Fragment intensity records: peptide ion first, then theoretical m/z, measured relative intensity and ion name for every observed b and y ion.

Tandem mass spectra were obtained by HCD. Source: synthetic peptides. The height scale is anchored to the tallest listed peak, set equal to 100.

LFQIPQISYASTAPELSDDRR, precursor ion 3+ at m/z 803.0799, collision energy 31
953.469 : 100 [y17(2+)]
389.218 : 31 [b3]
261.160 : 10 [b2]
1010.011 : 10 [y18(2+)]
784.371 : 8 [y14(2+)]
331.220 : 7 [y2]
840.913 : 6 [y15(2+)]
1074.040 : 5 [y19(2+)]
175.119 : 3 [y1]
446.247 : 3 [y3]
904.942 : 3 [y16(2+)]
502.302 : 2 [b4]
740.855 : 2 [y13(2+)]
659.323 : 1 [y12(2+)]

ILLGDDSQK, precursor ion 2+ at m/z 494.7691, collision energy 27
762.363 : 100 [y7]
227.175 : 41 [b2]
649.279 : 34 [y6]
875.447 : 16 [y8]
381.685 : 6 [y7(2+)]
477.230 : 4 [y4]
362.203 : 3 [y3]
592.257 : 3 [y5]
340.259 : 2 [b3]
438.227 : 2 [y8(2+)]

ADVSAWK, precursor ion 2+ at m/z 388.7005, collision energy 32
491.261 : 100 [y4]
333.192 : 83 [y2]
590.330 : 55 [y5]
187.071 : 43 [b2]
147.113 : 37 [y1]
404.229 : 32 [y3]
705.357 : 29 [y6]
373.172 : 8 [b4]
286.140 : 3 [b3]

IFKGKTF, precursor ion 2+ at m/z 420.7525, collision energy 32
580.345 : 100 [y5]
727.414 : 49 [y6]
452.250 : 46 [y4]
364.211 : 28 [y6(2+)]
166.086 : 27 [y1]
267.134 : 19 [y2]
395.229 : 14 [y3]
261.160 : 10 [b2]
290.676 : 9 [y5(2+)]
446.276 : 3 [b4]
574.371 : 3 [b5]

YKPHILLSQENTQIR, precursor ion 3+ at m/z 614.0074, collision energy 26
774.928 : 100 [y13(2+)]
760.395 : 96 [y6]
631.352 : 87 [y5]
975.485 : 64 [y8]
433.268 : 58 [b7(2+)]
292.166 : 44 [b2]
605.335 : 36 [b10(2+)]
888.453 : 36 [y7]
376.726 : 33 [b6(2+)]
517.309 : 33 [y4]
752.445 : 29 [b6]
865.529 : 29 [b7]
476.784 : 27 [b8(2+)]
540.814 : 27 [b9(2+)]
488.246 : 24 [y8(2+)]
952.561 : 20 [b8]
175.119 : 18 [y1]
639.361 : 18 [b5]
288.203 : 16 [y2]
416.262 : 16 [y3]
1088.569 : 16 [y9]
444.730 : 13 [y7(2+)]
320.184 : 9 [b5(2+)]
526.277 : 9 [b4]
544.788 : 9 [y9(2+)]
662.356 : 9 [b11(2+)]
726.402 : 9 [y12(2+)]
776.910 : 9 [b13(2+)]
1201.654 : 9 [y10]
601.330 : 7 [y10(2+)]
833.452 : 7 [b14(2+)]
1080.620 : 7 [b9]
712.880 : 4 [b12(2+)]
838.976 : 4 [y14(2+)]
1209.663 : 4 [b10]
1314.738 : 4 [y11]
316.180 : 2 [y5(2+)]
380.701 : 2 [y6(2+)]

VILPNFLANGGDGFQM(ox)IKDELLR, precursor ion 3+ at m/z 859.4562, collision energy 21
1126.062 : 100 [y20(2+)]
213.160 : 53 [b2]
326.244 : 33 [b3]
1182.604 : 19 [y21(2+)]
890.438 : 16 [y16(2+)]
946.980 : 14 [y17(2+)]
854.920 : 9 [y15(2+)]
683.363 : 5 [y11(2+)]
684.408 : 5 [b6]
797.898 : 5 [y14(2+)]
1020.515 : 5 [y18(2+)]
1077.536 : 5 [y19(2+)]
797.492 : 2 [b7]

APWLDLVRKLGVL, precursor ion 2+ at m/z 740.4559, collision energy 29
704.937 : 100 [y12(2+)]
674.909 : 58 [b12(2+)]
355.176 : 53 [b3]
1012.651 : 50 [y9]
656.411 : 48 [y11(2+)]
596.864 : 46 [b10(2+)]
169.097 : 38 [b2]
1125.735 : 36 [y10]
1311.815 : 29 [y11]
897.624 : 25 [y8]
625.374 : 22 [b11(2+)]
468.261 : 19 [b4]
583.287 : 19 [b5]
685.472 : 19 [y6]
784.540 : 19 [y7]
540.322 : 12 [b9(2+)]
563.371 : 10 [y10(2+)]
529.371 : 9 [y5]
696.372 : 7 [b6]
1079.636 : 7 [b9]
132.102 : 5 [y1]
231.170 : 5 [y2]
795.440 : 5 [b7]
951.541 : 5 [b8]
506.829 : 3 [y9(2+)]
288.192 : 2 [y3]
449.316 : 2 [y8(2+)]
1192.720 : 2 [b10]
476.274 : 1 [b8(2+)]
1249.742 : 1 [b11]

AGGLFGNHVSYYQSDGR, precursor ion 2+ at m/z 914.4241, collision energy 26
975.417 : 100 [y8]
765.342 : 57 [y13(2+)]
853.432 : 54 [b9]
232.140 : 51 [y2]
1074.485 : 47 [y9]
1211.544 : 38 [y10]
754.363 : 36 [b8]
1382.608 : 35 [y12]
1596.708 : 33 [b15]
850.395 : 30 [y15(2+)]
725.321 : 23 [y6]
888.385 : 21 [y7]
691.808 : 19 [y12(2+)]
434.199 : 17 [y4]
1529.677 : 15 [y13]
562.258 : 14 [y5]
299.171 : 13 [b4]
940.464 : 12 [b10]
446.240 : 11 [b5]
663.297 : 11 [y11(2+)]
1266.590 : 11 [b12]
878.906 : 10 [y16(2+)]
1103.527 : 10 [b11]
1325.587 : 10 [y11]
821.884 : 9 [y14(2+)]
606.276 : 8 [y10(2+)]
1394.649 : 8 [b13]
175.119 : 5 [y1]
347.167 : 4 [y3]
617.304 : 4 [b7]

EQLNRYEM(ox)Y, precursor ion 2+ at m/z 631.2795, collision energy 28
1004.451 : 100 [y7]
891.367 : 64 [y6]
182.081 : 63 [y1]
329.117 : 61 [y2]
933.442 : 55 [b7]
258.108 : 41 [b2]
1080.478 : 30 [b8]
777.324 : 19 [y5]
804.400 : 15 [b6]
641.337 : 14 [b5]
467.225 : 13 [b7(2+)]

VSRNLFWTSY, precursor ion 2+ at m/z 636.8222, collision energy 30
269.113 : 100 [y2]
903.484 : 81 [b7]
717.404 : 79 [b6]
182.081 : 72 [y1]
1004.531 : 52 [b8]
570.336 : 23 [b5]
370.161 : 17 [y3]
1091.563 : 16 [b9]
502.769 : 14 [b8(2+)]
452.245 : 10 [b7(2+)]
343.209 : 6 [b3]
457.252 : 5 [b4]
556.240 : 4 [y4]
1173.569 : 4 [y9]
187.108 : 2 [b2]